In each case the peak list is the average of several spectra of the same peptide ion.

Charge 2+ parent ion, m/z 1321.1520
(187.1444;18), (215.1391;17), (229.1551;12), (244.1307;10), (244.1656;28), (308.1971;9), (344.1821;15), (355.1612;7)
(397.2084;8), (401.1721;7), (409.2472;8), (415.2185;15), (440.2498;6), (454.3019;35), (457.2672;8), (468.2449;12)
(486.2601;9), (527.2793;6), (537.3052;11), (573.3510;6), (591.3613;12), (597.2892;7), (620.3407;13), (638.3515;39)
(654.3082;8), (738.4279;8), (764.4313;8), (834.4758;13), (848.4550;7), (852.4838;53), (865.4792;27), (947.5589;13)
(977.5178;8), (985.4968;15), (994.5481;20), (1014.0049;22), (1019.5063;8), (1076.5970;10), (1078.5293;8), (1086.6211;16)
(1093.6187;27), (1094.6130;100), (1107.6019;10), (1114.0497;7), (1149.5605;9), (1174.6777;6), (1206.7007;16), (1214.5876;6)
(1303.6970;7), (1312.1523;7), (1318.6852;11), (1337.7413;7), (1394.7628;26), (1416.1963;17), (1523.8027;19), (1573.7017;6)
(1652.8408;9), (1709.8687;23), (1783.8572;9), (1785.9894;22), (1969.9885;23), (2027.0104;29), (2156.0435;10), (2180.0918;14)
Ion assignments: 187.14 -> a2; 215.14 -> b2; 244.17 -> y2; 308.20 -> PLP internal; 344.18 -> b3; 355.16 -> AEGP internal; 397.21 -> b4-H2O; 401.17 -> EAAE internal; 415.22 -> b4; 454.30 -> y4; 468.24 -> b5-H2O; 486.26 -> b5; 591.36 -> y5; 597.29 -> b6-H2O; 654.31 -> b7-H2O; 738.43 -> y6; 977.52 -> y8-NH3; 985.50 -> y17++; 994.55 -> y8; 1014.00 -> y18++; 1076.60 -> y9-NH3; 1078.53 -> y19++; 1093.62 -> y9; 1114.05 -> y20++; 1149.56 -> y21++; 1206.70 -> y10; 1312.15 -> precursor-H2O++; 1337.74 -> y11; 1394.76 -> y12; 1523.80 -> y13; 1652.84 -> y14; 1709.87 -> y15; 1969.99 -> y17; 2027.01 -> y18; 2156.04 -> y19
Leading candidate: TIEAAEGPYGEEGMIVQQFHPLPK (0.99)
Molecular formula: C119H181N29O37S
Share of listed intensity explained: 52%
From protein: Putative acid--amine ligase YgiC (ygiC, P0ADT5)

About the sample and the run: Sample from Escherichia coli. Precursor fragmentation: HCD.